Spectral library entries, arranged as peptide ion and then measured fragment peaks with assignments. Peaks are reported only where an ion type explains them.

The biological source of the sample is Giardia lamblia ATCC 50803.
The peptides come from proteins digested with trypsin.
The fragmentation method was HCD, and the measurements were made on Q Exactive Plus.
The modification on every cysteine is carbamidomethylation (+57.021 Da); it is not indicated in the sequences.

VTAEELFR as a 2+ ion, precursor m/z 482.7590
865.44 | 121 = y7; 764.39 | 290 = y6;
693.36 | 157 = y5; 564.32 | 92 = y4;
435.27 | 50 = y3; 322.19 | 32 = y2;
254.15 | 52 = b3-H2O; 201.12 | 183 = b2;
201.09 | 31 = internal AE; 183.11 | 163 = b2-H2O;
175.12 | 166 = y1; 173.13 | 305 = a2;
173.09 | 73 = internal TA; 145.10 | 60 = internal TA-CO;
120.08 | 169 = imm(F); 102.06 | 70 = imm(E);
86.10 | 999 = imm(L/I); 84.04 | 76 = imm(E-H2O);
74.06 | 95 = imm(T); 72.08 | 722 = imm(V)
Probability correct: 99%

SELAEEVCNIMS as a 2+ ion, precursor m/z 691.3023
1145.52 | 144 = b10; 1032.43 | 101 = b9;
758.35 | 148 = b7; 740.34 | 98 = b7-H2O;
659.29 | 155 = b6; 530.25 | 102 = b5;
401.20 | 118 = b4; 388.16 | 137 = internal CNI;
330.16 | 265 = b3; 237.09 | 466 = y2;
217.08 | 434 = b2; 189.09 | 166 = a2;
133.04 | 150 = imm(C(cam)); 106.05 | 96 = y1;
104.05 | 999 = imm(M); 102.06 | 134 = imm(E)
Probability correct: 99%

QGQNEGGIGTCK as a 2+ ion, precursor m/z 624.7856
1120.51 | 72 = y11; 1046.45 | 70 = y10-NH3;
935.42 | 323 = y9; 924.42 | 50 = b10-H2O;
821.38 | 219 = y8; 803.37 | 138 = y8-H2O;
766.35 | 74 = b8-H2O; 692.34 | 723 = y7;
674.33 | 62 = y7-H2O; 654.25 | 56 = b7-NH3;
635.32 | 264 = y6; 615.78 | 999 = precursor-H2O^2;
578.30 | 123 = y5; 540.20 | 221 = b5-NH3;
539.22 | 51 = b5-H2O; 465.21 | 693 = y4;
447.20 | 142 = y4-H2O; 411.16 | 162 = b4-NH3;
410.18 | 42 = b4-H2O; 408.19 | 147 = y3;
314.15 | 95 = b3; 307.14 | 441 = y2;
297.12 | 362 = b3-NH3; 296.13 | 89 = b3-H2O;
289.13 | 44 = y2-H2O; 244.09 | 97 = internal NE;
243.11 | 43 = internal QN; 226.08 | 129 = internal NE-H2O;
186.09 | 245 = b2; 169.06 | 128 = b2-NH3;
168.08 | 147 = b2-H2O; 159.08 | 52 = internal GT;
158.09 | 52 = a2; 147.11 | 232 = y1;
141.07 | 61 = internal GT-H2O; 133.04 | 118 = imm(C(cam));
130.09 | 97 = y1-NH3; 129.10 | 272 = y1-H2O;
102.06 | 46 = imm(E); 101.07 | 410 = a1
Probability correct: 99%

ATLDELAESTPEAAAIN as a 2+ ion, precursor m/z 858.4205
1257.60 | 317 = b12; 1013.48 | 466 = b10-H2O;
984.48 | 727 = y10-H2O; 912.43 | 365 = b9-H2O;
843.41 | 732 = b8; 825.39 | 339 = b8-H2O;
714.36 | 347 = b7; 685.35 | 487 = y7;
643.33 | 453 = b6; 625.32 | 349 = b6-H2O;
553.30 | 379 = internal PEAAAI; 530.25 | 350 = b5;
512.24 | 366 = b5-H2O; 401.20 | 390 = b4;
369.18 | 545 = internal PEAA; 298.14 | 901 = internal PEA;
268.16 | 384 = b3-H2O; 246.15 | 712 = y2;
229.12 | 537 = y2-NH3; 228.13 | 295 = y2-H2O;
214.12 | 296 = internal AAA; 133.06 | 999 = y1
Probability correct: 99%